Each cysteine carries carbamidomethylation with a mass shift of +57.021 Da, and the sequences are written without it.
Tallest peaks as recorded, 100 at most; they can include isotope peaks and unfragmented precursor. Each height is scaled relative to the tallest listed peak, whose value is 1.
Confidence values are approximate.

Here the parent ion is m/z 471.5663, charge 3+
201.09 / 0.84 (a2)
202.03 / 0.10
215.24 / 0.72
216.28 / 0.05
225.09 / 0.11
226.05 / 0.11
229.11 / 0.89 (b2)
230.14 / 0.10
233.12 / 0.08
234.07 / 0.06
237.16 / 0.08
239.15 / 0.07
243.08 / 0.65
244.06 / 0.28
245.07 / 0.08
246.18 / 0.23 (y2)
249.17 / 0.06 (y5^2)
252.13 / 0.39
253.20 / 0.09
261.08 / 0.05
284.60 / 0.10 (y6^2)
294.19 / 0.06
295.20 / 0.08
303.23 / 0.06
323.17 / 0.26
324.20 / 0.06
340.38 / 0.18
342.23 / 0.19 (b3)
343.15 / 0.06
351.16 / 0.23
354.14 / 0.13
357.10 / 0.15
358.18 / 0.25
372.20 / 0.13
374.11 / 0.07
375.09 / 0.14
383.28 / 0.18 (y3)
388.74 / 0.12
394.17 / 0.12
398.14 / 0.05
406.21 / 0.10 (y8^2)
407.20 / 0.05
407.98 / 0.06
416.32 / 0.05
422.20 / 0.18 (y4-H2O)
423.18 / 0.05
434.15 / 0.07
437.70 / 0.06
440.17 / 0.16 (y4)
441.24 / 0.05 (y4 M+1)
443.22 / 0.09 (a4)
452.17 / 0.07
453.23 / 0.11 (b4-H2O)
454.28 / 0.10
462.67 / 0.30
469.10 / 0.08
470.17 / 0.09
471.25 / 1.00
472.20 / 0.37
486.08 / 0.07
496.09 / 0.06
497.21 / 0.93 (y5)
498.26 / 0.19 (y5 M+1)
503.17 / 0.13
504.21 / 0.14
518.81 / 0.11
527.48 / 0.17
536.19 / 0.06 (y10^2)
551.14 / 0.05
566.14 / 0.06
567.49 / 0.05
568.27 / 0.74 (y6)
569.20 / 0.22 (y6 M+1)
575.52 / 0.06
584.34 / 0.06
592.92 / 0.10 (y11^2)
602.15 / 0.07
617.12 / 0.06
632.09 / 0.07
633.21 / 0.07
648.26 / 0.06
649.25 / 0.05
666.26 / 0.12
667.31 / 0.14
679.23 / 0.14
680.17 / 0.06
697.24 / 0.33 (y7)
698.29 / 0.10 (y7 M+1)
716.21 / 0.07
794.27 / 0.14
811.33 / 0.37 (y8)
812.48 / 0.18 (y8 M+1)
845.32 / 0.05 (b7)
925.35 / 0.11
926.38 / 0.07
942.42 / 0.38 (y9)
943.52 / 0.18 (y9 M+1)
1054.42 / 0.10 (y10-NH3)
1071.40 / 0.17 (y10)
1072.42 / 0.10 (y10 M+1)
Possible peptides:
1. VEIEMNEAGGHVK	0.99
Mods: none; Molecular formula: C59H97N17O21S; Calculated mass: 1411.6766 Da; Share of listed intensity explained: 43%; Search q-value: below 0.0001; Protein's organism: Bacillus subtilis; Order not shown by the fragments: V1-E2, V12-K13

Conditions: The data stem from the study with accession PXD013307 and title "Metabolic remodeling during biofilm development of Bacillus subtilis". The sample comes from Bacillus subtilis subsp. subtilis NCIB 3610 = ATCC 6051 = DSM 10. Sample conditions: strain: NCIB 3610; material: pellicle biofilm cells; time: 28 h. The protein sample was treated with trypsin for digestion. The fragmentation method was HCD. Fragments were measured at unit resolution, so match them within 0.5 m/z.